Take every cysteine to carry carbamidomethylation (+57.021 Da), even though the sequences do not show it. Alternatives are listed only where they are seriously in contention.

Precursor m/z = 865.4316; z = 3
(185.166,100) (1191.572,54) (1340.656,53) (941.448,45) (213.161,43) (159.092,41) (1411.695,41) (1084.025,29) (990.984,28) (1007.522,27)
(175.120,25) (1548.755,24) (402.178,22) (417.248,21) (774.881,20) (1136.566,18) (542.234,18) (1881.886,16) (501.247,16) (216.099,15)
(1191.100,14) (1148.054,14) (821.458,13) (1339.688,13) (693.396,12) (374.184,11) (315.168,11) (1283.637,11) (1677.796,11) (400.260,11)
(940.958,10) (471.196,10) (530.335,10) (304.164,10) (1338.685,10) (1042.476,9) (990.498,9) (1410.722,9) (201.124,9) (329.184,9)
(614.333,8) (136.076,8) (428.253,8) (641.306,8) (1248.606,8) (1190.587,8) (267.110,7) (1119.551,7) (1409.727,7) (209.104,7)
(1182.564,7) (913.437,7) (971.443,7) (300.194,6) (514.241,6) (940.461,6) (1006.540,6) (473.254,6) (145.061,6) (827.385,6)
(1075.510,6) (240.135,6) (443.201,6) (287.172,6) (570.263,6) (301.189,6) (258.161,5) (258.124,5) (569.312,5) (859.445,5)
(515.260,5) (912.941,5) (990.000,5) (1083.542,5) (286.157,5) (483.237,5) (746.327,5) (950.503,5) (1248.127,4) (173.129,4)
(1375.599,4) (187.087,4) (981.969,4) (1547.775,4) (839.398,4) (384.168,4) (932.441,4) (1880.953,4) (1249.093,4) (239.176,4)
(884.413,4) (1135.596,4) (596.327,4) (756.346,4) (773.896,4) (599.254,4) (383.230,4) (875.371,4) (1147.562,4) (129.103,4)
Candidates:
1. VLSGAWVGFEHAGFQ(+0.98)GQ(+0.98)QYILER (confident, 98%)
Chemical formula: C120H172N30O35
Intensity explained: 72%
Cleavages seen: 21 of 22
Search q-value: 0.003
Protein: Beta-crystallin A4 (CRYBA4, P53673)
Residues: 49-71
Protein's organism: Homo sapiens
Neutral mass: 2593.273 Da
Order taken from the database: V1-L2
Interpreted peaks:
* 185.166 = a2
* 1191.572 = y21++
* 1340.656 = y11
* 941.448 = y16++
* 213.161 = b2
* 159.092 = Imm-W
* 1411.695 = y12
* 1084.025 = y18++
* 990.984 = y17++
* 1007.522 = y8
* 175.120 = y1
* 1548.755 = y13
* 402.178 = int SGAW
* 417.248 = y3
* 774.881 = y13++
* 1136.566 = y9
* 1881.886 = y16
* 216.099 = int SGA
* 1148.054 = y20++
* 821.458 = y6
* 693.396 = y5
* 1283.637 = y10
* 1677.796 = y14
* 400.260 = a5
* 530.335 = y4
* 304.164 = y2
* 990.498 = y8-NH3
* 201.124 = int LS
* 329.184 = int LSGA
* 614.333 = b6
* 136.076 = Imm-Y
* 428.253 = b5
* 267.110 = int EH
* 1119.551 = y19++
* 209.104 = int HA
* 1182.564 = y21-H2O++
* 913.437 = y15++ isotope
* 300.194 = b3
* 145.061 = int SG
* 1075.510 = y18-NH3++
* 258.124 = int AW
* 912.941 = y15++
* 286.157 = y2-H2O
* 950.503 = y7
* 173.129 = int LS-CO
* 981.969 = y17-H2O++
* 839.398 = y14++
* 932.441 = y16-H2O++
* 596.327 = b6-H2O

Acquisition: Taxon: Homo sapiens. The sample: material: lens fiber cells; extract: urea-insoluble fraction; lens region: inner nucleus. Proteins were proteolysed with trypsin. Which instrument and fragmentation? Q Exactive and HCD.